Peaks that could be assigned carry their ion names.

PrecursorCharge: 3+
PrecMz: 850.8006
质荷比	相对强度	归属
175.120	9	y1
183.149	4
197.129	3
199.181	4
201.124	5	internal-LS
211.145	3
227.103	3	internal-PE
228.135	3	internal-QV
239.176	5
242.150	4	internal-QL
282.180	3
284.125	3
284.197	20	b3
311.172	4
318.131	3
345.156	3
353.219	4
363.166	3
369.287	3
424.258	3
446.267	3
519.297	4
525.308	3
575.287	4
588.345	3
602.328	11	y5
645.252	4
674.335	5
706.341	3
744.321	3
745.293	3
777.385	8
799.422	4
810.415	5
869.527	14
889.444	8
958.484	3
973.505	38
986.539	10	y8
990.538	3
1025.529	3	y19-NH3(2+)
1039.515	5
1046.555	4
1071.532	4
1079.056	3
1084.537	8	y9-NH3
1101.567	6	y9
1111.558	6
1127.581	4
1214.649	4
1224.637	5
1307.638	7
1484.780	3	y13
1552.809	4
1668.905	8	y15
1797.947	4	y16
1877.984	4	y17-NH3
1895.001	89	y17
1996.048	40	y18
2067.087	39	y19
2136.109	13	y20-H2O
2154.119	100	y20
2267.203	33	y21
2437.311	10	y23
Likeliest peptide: IGLLSATPEALAQLADRLDQVAER (prob. 99%)
Modified residues: none
Precursor mass error: -0.5 ppm
Share of listed intensity explained: 66%
Bond coverage: 13 of 23
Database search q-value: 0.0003
Source protein: Bifunctional phosphoglucose/phosphomannose isomerase (SRIMR7_25100, A0ABY3ZAF5)
Species: Streptomyces rimosus

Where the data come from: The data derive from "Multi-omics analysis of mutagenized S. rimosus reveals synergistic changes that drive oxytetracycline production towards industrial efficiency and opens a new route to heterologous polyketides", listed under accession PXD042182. Source organism: Streptomyces rimosus subsp. rimosus. Experimental condition: material: cells. The enzyme used for digestion was trypsin. Mass spectrometer used: Q Exactive HF. Multiply charged fragments may be listed at their singly charged m/z, since the data were charge-deconvoluted.